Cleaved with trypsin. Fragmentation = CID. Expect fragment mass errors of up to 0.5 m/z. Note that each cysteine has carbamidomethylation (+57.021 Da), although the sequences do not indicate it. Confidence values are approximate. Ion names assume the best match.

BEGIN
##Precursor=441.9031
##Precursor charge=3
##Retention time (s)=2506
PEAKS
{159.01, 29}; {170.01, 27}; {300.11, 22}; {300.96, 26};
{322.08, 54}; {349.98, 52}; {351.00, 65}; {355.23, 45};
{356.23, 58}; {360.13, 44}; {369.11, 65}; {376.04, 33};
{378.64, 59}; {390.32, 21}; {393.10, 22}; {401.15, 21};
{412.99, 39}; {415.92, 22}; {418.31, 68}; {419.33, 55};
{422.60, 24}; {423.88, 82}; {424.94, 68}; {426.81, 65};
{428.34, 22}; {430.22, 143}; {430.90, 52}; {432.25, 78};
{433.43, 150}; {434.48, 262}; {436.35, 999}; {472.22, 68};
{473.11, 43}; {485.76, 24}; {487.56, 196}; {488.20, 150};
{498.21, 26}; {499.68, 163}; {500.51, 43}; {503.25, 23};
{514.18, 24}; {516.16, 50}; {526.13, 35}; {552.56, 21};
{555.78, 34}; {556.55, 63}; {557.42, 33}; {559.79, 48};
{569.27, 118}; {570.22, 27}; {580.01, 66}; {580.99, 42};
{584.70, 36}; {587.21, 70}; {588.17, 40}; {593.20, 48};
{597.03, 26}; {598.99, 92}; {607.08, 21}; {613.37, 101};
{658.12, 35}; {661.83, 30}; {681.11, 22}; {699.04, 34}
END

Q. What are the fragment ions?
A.
ion	m/z
b2	349.98
y3	401.15
y4	472.22
y8(2+)	487.56
y9(2+)	569.27
y5	587.21

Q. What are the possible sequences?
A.
#1 WYHHIDALLR [98%]